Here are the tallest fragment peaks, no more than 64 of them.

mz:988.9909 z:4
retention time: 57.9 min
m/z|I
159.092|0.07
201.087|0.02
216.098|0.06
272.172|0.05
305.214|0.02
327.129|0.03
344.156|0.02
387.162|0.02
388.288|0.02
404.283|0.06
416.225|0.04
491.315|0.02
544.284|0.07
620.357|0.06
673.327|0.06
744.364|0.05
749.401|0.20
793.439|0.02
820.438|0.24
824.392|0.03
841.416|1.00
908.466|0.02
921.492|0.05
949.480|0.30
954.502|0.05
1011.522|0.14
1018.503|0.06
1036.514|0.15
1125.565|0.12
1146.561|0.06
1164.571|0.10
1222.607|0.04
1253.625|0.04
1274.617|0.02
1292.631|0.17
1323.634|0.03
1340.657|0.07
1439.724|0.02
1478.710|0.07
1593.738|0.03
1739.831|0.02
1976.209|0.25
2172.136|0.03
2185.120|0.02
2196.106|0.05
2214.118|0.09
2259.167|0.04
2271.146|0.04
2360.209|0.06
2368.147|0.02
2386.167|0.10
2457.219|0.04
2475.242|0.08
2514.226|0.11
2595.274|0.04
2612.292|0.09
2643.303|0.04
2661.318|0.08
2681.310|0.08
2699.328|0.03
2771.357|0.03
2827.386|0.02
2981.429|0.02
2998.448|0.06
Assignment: [TMTpro]-VSEEAESQQWDTSK[TMTpro]GDQVSQNGLPAEQGSPR (confidence 99%)
Modifications: a TMTpro tag on the N-terminus and a TMTpro tag on K14
Calculated mass: 3951.9332 Da
Share of listed intensity explained: 87%
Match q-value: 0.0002
Measured neutral mass: 3951.934 Da
Order not shown by the fragments: G28-S29, P30-R31
Fragment ions: y8 (841.416), b6 (949.480), b5 (820.438), b4 (749.401), b9 (1292.631), b7 (1036.514), y10 (1011.522), y11 (1125.565), b17 (2514.226), b8 (1164.571), b16 (2386.167), b14 (2214.118), y21 (2475.242), y22 (2661.318), y5 (544.284), imm W (159.092), y13 (1340.657), b10 (1478.710), b1 (404.283), y20 (2360.209), b3 (620.357), b7-H2O (1018.503), y6 (673.327), int. SQ (216.098), b8-H2O (1146.561), y7 (744.364), b14-H2O (2196.106), y2 (272.172), y9 (954.502), a6 (921.492), y4 (416.225), y12 (1253.625), b15 (2271.146), y19 (2259.167), y22-H2O (2643.303), b18-H2O (2595.274), y21-H2O (2457.219), y8-NH3 (824.392), y18 (2172.136), y13-NH3 (1323.634), b11 (1593.738), y23-H2O (2771.357), int. SQNG (387.162), int. EA (201.087), b16-H2O (2368.147), b9-H2O (1274.617), whole tag (305.214), int. SQQ (344.156), y14 (1439.724), b22-H2O (2981.429), y17 (1739.831), b2 (491.315)

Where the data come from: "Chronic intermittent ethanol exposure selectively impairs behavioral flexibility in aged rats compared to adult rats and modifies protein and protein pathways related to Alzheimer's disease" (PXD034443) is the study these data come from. Organism(s): Rattus norvegicus. Experimental condition: material: hippocampus; time: young adult (8 weeks old at start); tmt mix: ethanol gavage and water gavage rats; fraction: 11. Digestion was done with trypsin. Tandem mass spectra were obtained on Q Exactive HF.